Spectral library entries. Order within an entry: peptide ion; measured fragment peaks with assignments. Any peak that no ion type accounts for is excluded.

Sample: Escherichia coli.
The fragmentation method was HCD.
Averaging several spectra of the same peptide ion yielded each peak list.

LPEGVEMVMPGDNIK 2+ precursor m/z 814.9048
129.101 6 y1-18
130.085 5 y1-17
147.111 10 y1
183.147 15 a2
187.070 3 int EG
199.106 12 int PE-28
211.142 16 b2
227.100 24 int PE
260.194 4 y2
270.106 7 int PGD
284.122 27 int PEG
322.174 3 b3-18
340.184 8 b3
357.210 3 y3-17
374.237 12 y3
383.190 23 int PEGV
384.148 16 int PGDN
397.205 10 b4
417.179 3 int GVEM
468.278 19 a5
489.263 4 y4
496.273 7 b5
497.232 17 int PGDNI
512.232 15 int PEGVE
546.284 4 y5
597.321 3 a6
625.319 12 b6
626.313 14 y6-17
627.309 5 y6-17 M+1
643.336 100 y6
728.358 3 a7
756.357 10 b7
758.356 14 y14^2
774.374 41 y7
855.417 8 b8
986.460 6 b9
1004.481 17 y9
1115.515 4 y10-18
1133.523 25 y10
1232.595 4 y11
1289.610 14 y12
1418.651 8 y13
Confidence in the match: 99%

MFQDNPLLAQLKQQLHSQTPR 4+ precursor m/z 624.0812
183.149 15 int PL-28
211.144 13 int PL
230.077 9 int DN
244.093 14 int QD
251.121 100 a2
272.172 10 y2
276.134 31 int FQ
279.116 16 b2
358.136 9 int QDN
549.982 11 y14^3
550.317 12 y14^3 M+1
588.311 34 y5
611.837 20 y10^2
620.027 41 y16^3
668.379 20 y11^2
723.404 9 y12-18^2
723.897 18 y12-17^2
724.390 17 y12-17^2 M+1
725.370 37 y6
732.409 17 y12^2
759.416 9 y13-17^2
767.927 70 y13^2
824.468 54 y14^2
838.453 16 y7
881.012 15 y15^2
929.537 45 y16^2
966.512 17 y8
986.558 11 y17^2
1094.570 25 y9
1222.666 12 y10
Confidence in the match: 99%

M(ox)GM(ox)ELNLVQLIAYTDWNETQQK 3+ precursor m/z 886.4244
185.128 7 int IA
199.180 8 int LI-28
207.113 31 int AY-28
214.155 14 int QL-28
227.175 8 int LI
235.109 15 int AY
242.150 15 int QL
257.160 8 y2-18
258.145 14 y2-17
275.172 22 y2
352.100 7 b3
355.234 7 int QLI
385.219 10 y3-18
386.202 11 y3-17
403.231 11 y3
481.142 8 b4
504.279 32 y4
524.744 25 y8^2
594.227 13 b5
615.310 5 y5-18
633.322 17 y5
708.268 27 b6
747.365 30 y6
757.358 12 b7-64
804.328 14 b7-17
821.353 66 b7
856.422 11 b8-64
903.393 12 b8-17
920.423 40 b8
933.442 39 y7
984.486 8 b9-64
1031.448 14 b9-17
1048.477 100 b9
1097.563 6 b10-64
1132.500 6 y9-17
1133.517 7 y9-17 M+1
1144.544 8 b10-17
1149.516 53 y9
1161.566 36 b10
1274.643 5 b11
1294.576 7 y10-18
1295.564 10 y10-17
1312.583 58 y10
1345.681 5 b12
1365.617 10 y11-18
1366.604 12 y11-17
1383.620 68 y11
1496.705 18 y12
Confidence in the match: 99%

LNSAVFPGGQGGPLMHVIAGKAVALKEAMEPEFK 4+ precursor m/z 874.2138
273.119 14 int NSA
294.181 20 y2
297.156 15 b3-18
315.167 16 b3
368.193 19 b4-18
369.174 10 b4-17
372.189 18 int NSAV
386.204 14 b4
485.273 12 b5
520.277 39 y4
851.395 12 y7
922.496 10 y27^3
949.171 10 b29^3
954.846 100 y28^3
980.438 21 y8
1003.863 41 y29^3
1034.567 10 y19^2
1108.533 20 y9
1221.620 13 y10
1262.187 14 y24^2
1292.656 19 y11
1391.737 15 y12
1431.756 13 y28^2
1462.764 11 y13
Confidence in the match: 99%